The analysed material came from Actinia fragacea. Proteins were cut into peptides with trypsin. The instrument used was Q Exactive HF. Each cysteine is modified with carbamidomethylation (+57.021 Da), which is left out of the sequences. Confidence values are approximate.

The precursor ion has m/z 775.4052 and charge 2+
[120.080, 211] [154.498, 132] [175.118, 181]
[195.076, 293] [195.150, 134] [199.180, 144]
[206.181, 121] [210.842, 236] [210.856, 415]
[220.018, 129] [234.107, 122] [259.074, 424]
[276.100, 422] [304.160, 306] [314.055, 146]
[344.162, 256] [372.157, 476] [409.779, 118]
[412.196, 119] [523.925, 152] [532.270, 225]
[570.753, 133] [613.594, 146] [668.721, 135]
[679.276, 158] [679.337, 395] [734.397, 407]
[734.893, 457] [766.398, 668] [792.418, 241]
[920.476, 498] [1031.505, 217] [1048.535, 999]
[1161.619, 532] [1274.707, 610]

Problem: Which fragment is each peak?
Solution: 120.080: F immonium, 175.118: y1, 259.074: b2-NH3, 276.100: b2, 304.160: y2, 372.157: b3-NH3, 532.270: y4, 679.337: y5, 766.398: p-H2O 2+, 792.418: y6, 920.476: y7, 1031.505: y8-NH3, 1048.535: y8, 1161.619: y9, 1274.707: y10

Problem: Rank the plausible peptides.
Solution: QM(ox)ILQQLFVEER
Match probability: 0.99